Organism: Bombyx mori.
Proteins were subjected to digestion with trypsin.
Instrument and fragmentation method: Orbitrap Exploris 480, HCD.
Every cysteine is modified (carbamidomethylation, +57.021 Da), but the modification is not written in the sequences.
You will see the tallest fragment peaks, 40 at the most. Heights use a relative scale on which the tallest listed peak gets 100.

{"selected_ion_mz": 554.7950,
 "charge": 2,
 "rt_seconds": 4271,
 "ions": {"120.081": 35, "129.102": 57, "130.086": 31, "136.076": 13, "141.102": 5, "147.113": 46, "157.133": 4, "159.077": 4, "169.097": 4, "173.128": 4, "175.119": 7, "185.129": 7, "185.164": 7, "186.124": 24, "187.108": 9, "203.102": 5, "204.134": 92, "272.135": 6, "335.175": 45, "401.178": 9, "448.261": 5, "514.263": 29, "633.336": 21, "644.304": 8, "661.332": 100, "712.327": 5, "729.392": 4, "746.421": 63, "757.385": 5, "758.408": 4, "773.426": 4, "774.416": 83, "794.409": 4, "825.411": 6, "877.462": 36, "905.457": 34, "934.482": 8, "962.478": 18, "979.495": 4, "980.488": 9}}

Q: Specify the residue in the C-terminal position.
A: Residue: lysine (K).

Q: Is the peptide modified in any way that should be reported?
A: Modifications to report: none.

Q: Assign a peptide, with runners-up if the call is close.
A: RDELFIMGK
Est. probability: 0.99

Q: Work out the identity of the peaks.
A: 120.081 F immonium | 129.102 y(1)-18 | 130.086 y(1)-17 | 147.113 y(1) | 186.124 y(2)-18 | 187.108 y(2)-17 | 204.134 y(2) | 272.135 b(2) | 335.175 y(3) | 401.178 b(3) | 448.261 y(4) | 514.263 b(4) | 633.336 a(5) | 644.304 b(5)-17 | 661.332 b(5) | 746.421 a(6) | 757.385 b(6)-17 | 774.416 b(6) | 877.462 a(7) | 905.457 b(7) | 934.482 a(8) | 962.478 b(8)

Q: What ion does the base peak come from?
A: You are looking at b(5) at m/z 661.332, which corresponds to the first 5 residues (RDELF), charge 1+.

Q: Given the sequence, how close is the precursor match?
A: Computed m/z 554.7946, giving +0.7 ppm error.

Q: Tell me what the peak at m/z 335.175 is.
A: The peak at m/z 335.175 belongs to y(3), i.e. the last 3 residues (MGK), charge 1+.